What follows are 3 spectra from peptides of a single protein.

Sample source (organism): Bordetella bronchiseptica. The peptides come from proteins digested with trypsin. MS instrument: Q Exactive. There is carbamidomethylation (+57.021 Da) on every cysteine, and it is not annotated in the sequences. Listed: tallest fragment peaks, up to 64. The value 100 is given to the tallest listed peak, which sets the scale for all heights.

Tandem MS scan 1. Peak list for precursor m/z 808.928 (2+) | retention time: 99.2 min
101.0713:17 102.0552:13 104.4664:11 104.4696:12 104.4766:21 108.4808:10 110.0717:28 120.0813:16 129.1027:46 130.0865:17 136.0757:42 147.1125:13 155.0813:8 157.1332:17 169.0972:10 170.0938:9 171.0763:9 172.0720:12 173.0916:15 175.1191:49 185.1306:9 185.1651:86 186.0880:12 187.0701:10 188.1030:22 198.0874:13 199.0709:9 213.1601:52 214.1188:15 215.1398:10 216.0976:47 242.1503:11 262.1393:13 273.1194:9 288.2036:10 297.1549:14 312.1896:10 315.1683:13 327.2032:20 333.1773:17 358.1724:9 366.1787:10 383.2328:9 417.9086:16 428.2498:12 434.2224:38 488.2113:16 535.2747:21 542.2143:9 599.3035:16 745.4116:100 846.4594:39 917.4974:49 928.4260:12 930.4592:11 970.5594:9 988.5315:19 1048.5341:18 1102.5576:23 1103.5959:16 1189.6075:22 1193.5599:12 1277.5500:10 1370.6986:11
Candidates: {"IVNTSNAATPLTTADK": "99%"}
Identified fragments:
101.0713 17 ?
102.0552 13 ?
104.4664 11 ?
104.4696 12 ?
104.4766 21 ?
108.4808 10 ?
110.0717 28 ?
120.0813 16 ?
129.1027 46 y(1)-H2O
130.0865 17 y(1)-NH3
136.0757 42 ?
147.1125 13 y(1)
155.0813 8 internal AT-H2O
157.1332 17 ?
169.0972 10 ?
170.0938 9 ?
171.0763 9 ?
172.0720 12 ?
173.0916 15 internal AT
175.1191 49 ?
185.1306 9 ?
185.1651 86 a(2)
186.0880 12 internal NA
187.0701 10 internal AD
188.1030 22 internal NT-CO
198.0874 13 internal NT-H2O
199.0709 9 ?
213.1601 52 b(2)
214.1188 15 internal VN
215.1398 10 internal LT
216.0976 47 internal NT
242.1503 11 ?
262.1393 13 y(2)
273.1194 9 internal SNA
288.2036 10 ?
297.1549 14 ?
312.1896 10 internal TPL
315.1683 13 y(3)-H2O
327.2032 20 b(3)
333.1773 17 y(3)
358.1724 9 internal NAAT
366.1787 10 ?
383.2328 9 ?
417.9086 16 ?
428.2498 12 b(4)
434.2224 38 y(4)
488.2113 16 ?
535.2747 21 y(5)
542.2143 9 ?
599.3035 16 internal PLTTAD
745.4116 100 y(7)
846.4594 39 y(8)
917.4974 49 y(9)
928.4260 12 ?
930.4592 11 ?
970.5594 9 ?
988.5315 19 y(10)
1048.5341 18 ?
1102.5576 23 ?
1103.5959 16 ?
1189.6075 22 y(12)
1193.5599 12 ?
1277.5500 10 ?
1370.6986 11 ?

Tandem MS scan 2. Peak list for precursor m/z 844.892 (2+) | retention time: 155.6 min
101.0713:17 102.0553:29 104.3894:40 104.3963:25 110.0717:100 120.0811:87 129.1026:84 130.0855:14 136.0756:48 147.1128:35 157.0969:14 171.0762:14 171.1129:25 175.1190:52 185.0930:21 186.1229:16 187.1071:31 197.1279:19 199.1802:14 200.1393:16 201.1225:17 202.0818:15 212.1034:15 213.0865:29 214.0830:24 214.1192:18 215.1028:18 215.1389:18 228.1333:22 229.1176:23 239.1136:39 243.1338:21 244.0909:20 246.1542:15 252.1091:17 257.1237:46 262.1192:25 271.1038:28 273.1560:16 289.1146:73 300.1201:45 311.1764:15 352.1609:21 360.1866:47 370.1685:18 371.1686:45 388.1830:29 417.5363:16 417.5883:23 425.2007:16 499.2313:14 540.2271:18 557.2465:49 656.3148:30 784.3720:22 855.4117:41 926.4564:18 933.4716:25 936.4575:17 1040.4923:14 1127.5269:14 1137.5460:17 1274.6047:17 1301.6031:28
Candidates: {"SSGGVFNNAAQVWNHT": "99%"}
Identified fragments:
101.0713 17 imm Q
102.0553 29 y(1)-H2O
104.3894 40 ?
104.3963 25 ?
110.0717 100 imm H
120.0811 87 imm F
129.1026 84 internal GV-CO
130.0855 14 ?
136.0756 48 ?
147.1128 35 ?
157.0969 14 internal GV
171.0762 14 ?
171.1129 25 ?
175.1190 52 ?
185.0930 21 ?
186.1229 16 ?
187.1071 31 ?
197.1279 19 ?
199.1802 14 ?
200.1393 16 internal QV-CO
201.1225 17 ?
202.0818 15 internal SGG
212.1034 15 ?
213.0865 29 ?
214.0830 24 b(3)-H2O
214.1192 18 internal GGV
215.1028 18 ?
215.1389 18 ?
228.1333 22 internal QV
229.1176 23 ?
239.1136 39 y(2)-H2O
243.1338 21 ?
244.0909 20 ?
246.1542 15 ?
252.1091 17 internal NH
257.1237 46 y(2)
262.1192 25 internal FN
271.1038 28 b(4)-H2O
273.1560 16 ?
289.1146 73 b(4)
300.1201 45 ?
311.1764 15 ?
352.1609 21 ?
360.1866 47 a(5)
370.1685 18 b(5)-H2O
371.1686 45 y(3)
388.1830 29 b(5)
417.5363 16 ?
417.5883 23 ?
425.2007 16 ?
499.2313 14 ?
540.2271 18 ?
557.2465 49 y(4)
656.3148 30 y(5)
784.3720 22 y(6)
855.4117 41 y(7)
926.4564 18 y(8)
933.4716 25 ?
936.4575 17 ?
1040.4923 14 y(9)
1127.5269 14 ?
1137.5460 17 ?
1274.6047 17 ?
1301.6031 28 y(11)

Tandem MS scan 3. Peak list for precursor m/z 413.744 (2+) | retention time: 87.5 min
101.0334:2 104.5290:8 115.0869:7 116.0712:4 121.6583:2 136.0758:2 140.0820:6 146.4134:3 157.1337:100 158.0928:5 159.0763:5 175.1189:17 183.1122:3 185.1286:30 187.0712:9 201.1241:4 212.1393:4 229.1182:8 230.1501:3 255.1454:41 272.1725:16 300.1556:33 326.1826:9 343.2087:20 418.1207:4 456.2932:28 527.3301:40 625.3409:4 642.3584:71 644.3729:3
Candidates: {"ALDALAPR": "99%"}
Identified fragments:
101.0334 2 ?
104.5290 8 ?
115.0869 7 ?
116.0712 4 ?
121.6583 2 ?
136.0758 2 ?
140.0820 6 ?
146.4134 3 ?
157.1337 100 a(2)
158.0928 5 y(1)-NH3
159.0763 5 internal DA-CO
175.1189 17 y(1)
183.1122 3 ?
185.1286 30 b(2)
187.0712 9 internal DA
201.1241 4 internal LD-CO
212.1393 4 ?
229.1182 8 internal LD
230.1501 3 ?
255.1454 41 y(2)-NH3
272.1725 16 y(2)
300.1556 33 b(3)
326.1826 9 y(3)-NH3
343.2087 20 y(3)
418.1207 4 ?
456.2932 28 y(4)
527.3301 40 y(5)
625.3409 4 ?
642.3584 71 y(6)
644.3729 3 ?

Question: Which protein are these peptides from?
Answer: Superoxide dismutase (sodB, A0ABR4RCA7).

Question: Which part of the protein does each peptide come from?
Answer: ALDALAPR (11-18), SSGGVFNNAAQVWNHT (60-75), IVNTSNAATPLTTADK (136-151).

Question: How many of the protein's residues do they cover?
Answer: Residues covered: 40; residues in the protein: 192; coverage: 21%.